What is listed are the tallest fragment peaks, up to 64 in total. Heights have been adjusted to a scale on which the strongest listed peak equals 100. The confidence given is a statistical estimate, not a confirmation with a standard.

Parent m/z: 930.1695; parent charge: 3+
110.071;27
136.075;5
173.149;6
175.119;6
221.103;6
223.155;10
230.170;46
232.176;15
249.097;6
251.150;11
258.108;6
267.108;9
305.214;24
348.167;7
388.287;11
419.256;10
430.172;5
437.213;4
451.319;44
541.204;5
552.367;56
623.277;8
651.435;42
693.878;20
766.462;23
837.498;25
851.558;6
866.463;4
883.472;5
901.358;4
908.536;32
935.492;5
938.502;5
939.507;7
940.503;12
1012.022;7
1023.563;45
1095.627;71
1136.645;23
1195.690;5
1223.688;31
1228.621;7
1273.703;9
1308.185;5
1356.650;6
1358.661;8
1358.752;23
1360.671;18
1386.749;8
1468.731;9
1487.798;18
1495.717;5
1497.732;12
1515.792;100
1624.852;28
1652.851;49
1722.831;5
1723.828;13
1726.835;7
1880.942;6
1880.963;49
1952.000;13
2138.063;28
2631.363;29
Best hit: [TMTpro]-NK[TMTpro]EDQYEHLDAADVTK[TMTpro]
Probability correct: 0.99
Alternatives: none in contention
Precursor error: +0.2 ppm
Explained intensity: 76%
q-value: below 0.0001
Protein match: Heat shock 70 kDa protein 4 (Hspa4, Q61316)
Residues: 719-734
Taxon: Mus musculus
Precursor neutral mass: 2787.487 Da
Order not fixed by the main ion series: E3-D4
Matched peaks: y1+ (451.319) | y2+ (552.367) | y3+ (651.435) | y4+ (766.462) | y5+ (837.498) | y6+ (908.536) | y7+ (1023.563) | y8+ (1136.645) | y9+ (1273.703) | b1+ (419.256) | b2+ (851.558) | b4+ (1095.627) | b5+ (1223.688) | b6+ (1386.749) | b6++ (693.878) | b7+ (1515.792) | b8+ (1652.851) | b9++ (883.472) | b10+ (1880.963) | b11+ (1952.000) | b12++ (1012.022) | b13+ (2138.063) | a5+ (1195.690) | a6+ (1358.752) | a7+ (1487.798) | a8+ (1624.852) | internal HL-CO (223.155) | internal EH-H2O (249.097) | internal HL (251.150) | internal DAA (258.108) | internal EH (267.108) | internal YEH (430.172) | internal HLDA (437.213) | imm H (110.071) | imm Y (136.075) | tag ion (305.214)

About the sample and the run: The origin of the sample is Mus musculus. Sample conditions: material: chondrocytes; extract: total protein (unenriched); fraction: 09. Proteolytic enzyme: trypsin. Spectra were acquired on Orbitrap Fusion Lumos.